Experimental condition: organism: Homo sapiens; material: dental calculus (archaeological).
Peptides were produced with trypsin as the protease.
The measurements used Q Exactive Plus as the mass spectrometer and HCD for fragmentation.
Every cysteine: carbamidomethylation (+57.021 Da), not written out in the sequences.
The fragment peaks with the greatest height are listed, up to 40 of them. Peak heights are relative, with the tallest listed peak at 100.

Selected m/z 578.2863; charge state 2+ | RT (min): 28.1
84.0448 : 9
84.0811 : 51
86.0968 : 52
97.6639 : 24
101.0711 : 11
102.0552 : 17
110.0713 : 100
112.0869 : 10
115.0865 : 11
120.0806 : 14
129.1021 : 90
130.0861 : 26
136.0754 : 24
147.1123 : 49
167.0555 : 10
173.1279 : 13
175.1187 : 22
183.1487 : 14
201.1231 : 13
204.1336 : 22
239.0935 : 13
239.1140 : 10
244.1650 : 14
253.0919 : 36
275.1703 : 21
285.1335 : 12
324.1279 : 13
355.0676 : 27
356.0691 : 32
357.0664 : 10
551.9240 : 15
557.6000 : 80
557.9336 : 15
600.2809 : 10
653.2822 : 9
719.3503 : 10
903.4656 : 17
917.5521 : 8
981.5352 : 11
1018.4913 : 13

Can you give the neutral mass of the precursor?
Result 1154.558 Da; calc: (m/z − 1.00728) × 2.

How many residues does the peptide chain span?
11 residues.

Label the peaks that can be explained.
y1 = 147.1123; y2 = 204.1336; y3 = 275.1703; y7 = 719.3503; y9 = 903.4656; y10 = 1018.4913; b2 = 253.0919; b3 = 324.1279; b6 = 653.2822; y1-H2O = 129.1021; y1-NH3 = 130.0861; imm. E-H2O = 84.0448; imm. K-NH3 = 84.0811; imm. L/I = 86.0968; imm. E = 102.0552; imm. H = 110.0713

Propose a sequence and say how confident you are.
1) HDAIESVEAGK, firm

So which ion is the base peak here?
At m/z 110.0713: imm. H, corresponding to the immonium ion of histidine.

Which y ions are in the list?
y1, y2, y3, y7, y9 and y10.